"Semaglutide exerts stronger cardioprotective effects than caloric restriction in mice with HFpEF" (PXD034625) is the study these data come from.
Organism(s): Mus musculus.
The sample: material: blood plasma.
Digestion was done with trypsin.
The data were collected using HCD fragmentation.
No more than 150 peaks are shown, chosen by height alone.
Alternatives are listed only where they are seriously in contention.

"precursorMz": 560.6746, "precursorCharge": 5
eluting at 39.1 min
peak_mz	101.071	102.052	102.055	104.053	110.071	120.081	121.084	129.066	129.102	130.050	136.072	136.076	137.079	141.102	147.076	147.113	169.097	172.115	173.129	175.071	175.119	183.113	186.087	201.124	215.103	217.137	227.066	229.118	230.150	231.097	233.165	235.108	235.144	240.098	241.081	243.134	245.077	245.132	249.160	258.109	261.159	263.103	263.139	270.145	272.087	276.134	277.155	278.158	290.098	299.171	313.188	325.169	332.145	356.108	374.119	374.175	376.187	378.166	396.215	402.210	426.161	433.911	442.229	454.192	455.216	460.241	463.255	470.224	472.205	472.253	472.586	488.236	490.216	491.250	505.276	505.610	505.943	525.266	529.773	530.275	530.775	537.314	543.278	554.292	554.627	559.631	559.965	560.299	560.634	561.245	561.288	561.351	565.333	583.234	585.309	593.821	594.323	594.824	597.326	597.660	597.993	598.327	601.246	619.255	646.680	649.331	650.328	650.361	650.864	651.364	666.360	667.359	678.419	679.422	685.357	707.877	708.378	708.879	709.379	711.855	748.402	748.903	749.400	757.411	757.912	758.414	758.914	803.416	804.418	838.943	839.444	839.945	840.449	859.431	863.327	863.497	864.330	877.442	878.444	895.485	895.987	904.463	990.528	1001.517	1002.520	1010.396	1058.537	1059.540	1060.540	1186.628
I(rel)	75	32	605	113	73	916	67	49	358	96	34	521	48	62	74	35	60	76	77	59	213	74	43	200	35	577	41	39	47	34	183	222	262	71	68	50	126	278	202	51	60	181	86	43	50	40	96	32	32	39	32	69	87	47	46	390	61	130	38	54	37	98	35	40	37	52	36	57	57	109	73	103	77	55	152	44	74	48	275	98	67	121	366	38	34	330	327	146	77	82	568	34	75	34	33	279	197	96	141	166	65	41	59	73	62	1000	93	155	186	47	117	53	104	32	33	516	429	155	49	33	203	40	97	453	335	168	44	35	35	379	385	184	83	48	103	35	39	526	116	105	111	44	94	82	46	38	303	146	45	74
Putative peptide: LSSSDEEDFLYVDIKGPTHEFSKR [near certain, 99%]
PTMs: none | Formula: C124H187N31O43 | Monoisotopic mass: 2798.3399 Da | Precursor mass error: -1.2 ppm | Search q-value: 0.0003 | Protein: Murinoglobulin-1 (Mug1, P28665) | Position in protein: 94-117 | Protein's organism: Mus musculus | Measured neutral mass: 2798.337 Da
Fragment ions: 649.331 (y5-NH3), 120.081 (immonium F), 102.055 (immonium E), 136.076 (immonium Y), 707.877 (y12++), 757.411 (y13++), 708.378 (y12++ M+1), 839.444 (y14++ M+1), 838.943 (y14++), 757.912 (y13++ M+1), 1058.537 (y9), 593.821 (y10++), 529.773 (y9++), 235.144 (internal YV-CO), 235.108 (internal FS), 175.119 (y1), 748.402 (y13-H2O++), 249.160 (internal LY-CO), 201.124 (b2), 594.323 (y10++ M+1), 650.864 (y11++ M+1), 839.945 (y14++ M+2), 233.165 (internal FL-CO), 263.103 (internal DF), 758.414 (y13++ M+2), 597.660 (y15+++ M+1), 708.879 (y12++ M+2), 650.361 (y11++), 505.276 (y13+++), 1059.540 (y9 M+1), 597.326 (y15+++), 378.166 (internal YVD), 245.077 (internal DE), 537.314 (y4), 666.360 (y5), 895.987 (y15++ M+1), 472.253 (y12+++), 895.485 (y15++), 863.327 (b8), 433.911 (y11+++), 530.275 (y9++ M+1), 277.155 (internal LY), 594.824 (y10++ M+2), 263.139 (internal YV), 840.449 (y14++ M+3), 1001.517 (y8), 173.129 (a2), 490.216 (b5), 147.076 (internal SS-CO), 505.943 (y13+++ M+2), 1186.628 (y10), 183.113 (b2-H2O), 472.586 (y12+++ M+1), 619.255 (b6), 110.071 (immonium H), 325.169 (y5-NH3++), 121.084 (immonium F M+1), 530.775 (y9++ M+2), 597.993 (y15+++ M+2), 376.187 (internal DFL), 261.159 (internal FL), 175.071 (internal SS), 601.246 (b6-H2O), 472.205 (b5-H2O), 491.250 (internal LYVD), 402.210 (y6++), 667.359 (y5 M+1), 272.087 (internal SSD-H2O), 709.379 (y12++ M+3), 137.079 (immonium Y M+1), 356.108 (internal DEE-H2O), 651.364 (y11++ M+2), 374.119 (internal DEE), 1002.520 (y8 M+1), 1060.540 (y9 M+2), 758.914 (y13++ M+3), 505.610 (y13+++ M+1), 904.463 (y7), 270.145 (b3-H2O), 598.327 (y15+++ M+3), 227.066 (internal DE-H2O), 748.903 (y13-H2O++ M+1), 229.118 (internal DI), 864.330 (b8 M+1), 396.215 (y10+++), 1010.396 (b9), 804.418 (y6 M+1), 215.103 (internal VD), 803.416 (y6), 585.309 (y10-NH3++), 278.158 (internal LY M+1), 290.098 (internal SSD)